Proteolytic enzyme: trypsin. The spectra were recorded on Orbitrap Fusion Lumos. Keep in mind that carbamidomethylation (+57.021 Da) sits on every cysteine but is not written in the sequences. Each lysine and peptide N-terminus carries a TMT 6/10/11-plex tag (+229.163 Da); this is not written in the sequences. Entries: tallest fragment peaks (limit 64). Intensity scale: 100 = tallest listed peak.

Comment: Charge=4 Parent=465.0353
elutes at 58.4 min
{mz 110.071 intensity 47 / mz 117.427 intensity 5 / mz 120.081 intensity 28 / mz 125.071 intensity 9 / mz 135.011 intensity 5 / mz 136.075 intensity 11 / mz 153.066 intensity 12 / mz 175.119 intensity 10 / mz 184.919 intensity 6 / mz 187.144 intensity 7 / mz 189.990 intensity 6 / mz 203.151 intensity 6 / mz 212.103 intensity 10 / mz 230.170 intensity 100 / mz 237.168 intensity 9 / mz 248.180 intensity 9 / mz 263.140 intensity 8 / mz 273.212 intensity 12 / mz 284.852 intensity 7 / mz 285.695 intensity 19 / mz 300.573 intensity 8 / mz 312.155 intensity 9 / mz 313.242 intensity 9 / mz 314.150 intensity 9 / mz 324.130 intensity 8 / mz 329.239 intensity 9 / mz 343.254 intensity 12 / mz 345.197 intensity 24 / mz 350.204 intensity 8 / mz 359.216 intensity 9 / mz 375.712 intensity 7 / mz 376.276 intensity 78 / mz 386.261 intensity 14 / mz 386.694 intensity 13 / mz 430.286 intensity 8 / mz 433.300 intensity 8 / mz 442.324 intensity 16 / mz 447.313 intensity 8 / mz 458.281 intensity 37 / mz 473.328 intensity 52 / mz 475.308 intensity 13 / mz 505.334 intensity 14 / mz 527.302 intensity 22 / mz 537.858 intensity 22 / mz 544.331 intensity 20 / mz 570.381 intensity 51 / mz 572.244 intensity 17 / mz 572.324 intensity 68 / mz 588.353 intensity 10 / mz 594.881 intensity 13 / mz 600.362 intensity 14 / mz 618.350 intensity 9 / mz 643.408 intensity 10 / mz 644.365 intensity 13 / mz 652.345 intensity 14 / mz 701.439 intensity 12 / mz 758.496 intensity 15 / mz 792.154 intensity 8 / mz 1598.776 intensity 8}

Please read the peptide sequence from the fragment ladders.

Precursor: m/z 465.0353; charge: 4+; neutral mass: 1856.112 Da.

From the C-terminus, the y series, with water plus one proton (19.018) as its origin:
y1 376.276: +357.258 = K(+229.16)
y2 473.328: +97.052 = P
y3 570.381: +97.053 = P
From the last y ion up to MH+: 1286.74 = residues left unassigned

b series read N-terminus first; origin at a proton (1.007):
b1 345.197: +344.190 = D with the terminal +229.16
b2 458.281: +113.084 = L/I
b3 572.324: +114.043 = N

Between the cleavages of b 572.324 and y 570.381, by the precursor mass: 715.42 = residues left unassigned

Reading, N- to C-terminus: DLN[715.42 Da]PPK (unresolved stretches are given as masses). Mass does not tell L from I, so L stands for either.

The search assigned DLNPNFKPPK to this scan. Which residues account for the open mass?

715.42: PNFK(+229.16), 715.422 by calculation
The whole peptide comes to 1856.113 Da, against 1856.112 measured.

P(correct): 0.99
Peak assignments:
ion	m/z
immonium F	120.08
internal-NP	212.10
intact tag	230.17
y(2)²⁺	237.17
y(3)²⁺	285.70
b(1)	345.20
y(1)	376.28
a(2)	430.29
b(2)	458.28
y(2)	473.33
internal-FK	505.33
y(5)²⁺	537.86
a(3)	544.33
y(3)	570.38
b(3)	572.32
y(6)²⁺	594.88
y(7)²⁺	643.41
b(4)-NH3	652.35